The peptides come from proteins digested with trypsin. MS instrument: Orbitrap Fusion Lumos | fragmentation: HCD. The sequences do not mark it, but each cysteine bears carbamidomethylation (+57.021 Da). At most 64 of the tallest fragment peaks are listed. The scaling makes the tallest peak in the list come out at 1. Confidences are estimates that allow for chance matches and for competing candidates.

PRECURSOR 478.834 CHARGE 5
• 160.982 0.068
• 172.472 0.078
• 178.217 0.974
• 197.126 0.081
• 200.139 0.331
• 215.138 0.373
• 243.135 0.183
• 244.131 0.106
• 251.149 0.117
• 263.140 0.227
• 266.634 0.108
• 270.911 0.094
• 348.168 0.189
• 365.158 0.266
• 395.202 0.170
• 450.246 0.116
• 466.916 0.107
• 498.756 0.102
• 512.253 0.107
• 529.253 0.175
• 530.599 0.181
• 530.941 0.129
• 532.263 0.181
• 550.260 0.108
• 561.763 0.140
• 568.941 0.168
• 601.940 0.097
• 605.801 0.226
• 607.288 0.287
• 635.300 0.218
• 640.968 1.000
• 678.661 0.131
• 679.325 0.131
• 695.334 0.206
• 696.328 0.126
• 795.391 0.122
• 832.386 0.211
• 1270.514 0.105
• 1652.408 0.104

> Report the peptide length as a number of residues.
Number of residues: 18.

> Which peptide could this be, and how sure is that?
LENITDDHK(gg)HQIHYHYGR
How sure: near certain

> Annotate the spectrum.
a(2) = 215.138, b(2) = 243.135, internal-IH = 251.149, y(4)++ = 266.634, y(5)++ = 348.168, y(3) = 395.202, y(11)+++ = 530.599, y(4) = 532.263, y(12)+++ = 568.941, y(9)++ = 605.801, y(13)+++ = 607.288, y(14)+++ = 640.968, y(15)+++ = 678.661, y(5) = 695.334, y(11)++ = 795.391, y(6) = 832.386

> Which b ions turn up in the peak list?
b2.

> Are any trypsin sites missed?
No missed sites.